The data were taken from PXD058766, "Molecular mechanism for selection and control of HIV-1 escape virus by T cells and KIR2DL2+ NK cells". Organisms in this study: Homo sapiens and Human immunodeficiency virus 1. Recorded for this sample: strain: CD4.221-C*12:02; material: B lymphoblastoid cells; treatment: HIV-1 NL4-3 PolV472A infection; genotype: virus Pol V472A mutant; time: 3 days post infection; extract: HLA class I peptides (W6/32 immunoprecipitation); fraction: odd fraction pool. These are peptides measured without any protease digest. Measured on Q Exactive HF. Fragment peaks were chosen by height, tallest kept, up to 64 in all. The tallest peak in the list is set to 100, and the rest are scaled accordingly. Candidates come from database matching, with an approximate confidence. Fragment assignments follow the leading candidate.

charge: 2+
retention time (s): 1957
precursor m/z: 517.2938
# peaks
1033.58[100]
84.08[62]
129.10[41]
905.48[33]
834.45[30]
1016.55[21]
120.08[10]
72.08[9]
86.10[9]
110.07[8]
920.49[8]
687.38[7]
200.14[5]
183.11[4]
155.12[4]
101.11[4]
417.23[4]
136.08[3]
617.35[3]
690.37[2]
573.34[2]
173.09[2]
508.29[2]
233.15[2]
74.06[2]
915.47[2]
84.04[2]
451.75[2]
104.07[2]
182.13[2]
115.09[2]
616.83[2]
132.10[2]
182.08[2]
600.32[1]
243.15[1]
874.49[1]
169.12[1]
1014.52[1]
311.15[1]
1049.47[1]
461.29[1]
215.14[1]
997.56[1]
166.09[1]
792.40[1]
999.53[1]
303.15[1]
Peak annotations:
74.06	imm T
84.08	imm K-NH3
86.10	imm L/I
101.11	a1
120.08	imm F
132.10	y1
182.13	b2-H2O
183.11	b2-NH3
200.14	b2
215.14	y2-H2O
233.15	y2
417.23	y4
451.75	b8++
508.29	p-H2O++
573.34	y5
600.32	b5-NH3
617.35	b5
687.38	y6
834.45	y7
905.48	y8
1033.58	p
Peptide call: KAFNRPSTL - confident
Explained intensity: 70% | Bonds covered: 7 of 8 | Source protein: Zinc finger protein 595 (ZNF595, Q8IYB9) | Precursor neutral mass: 1032.573 Da | Order taken from the database: P6-S7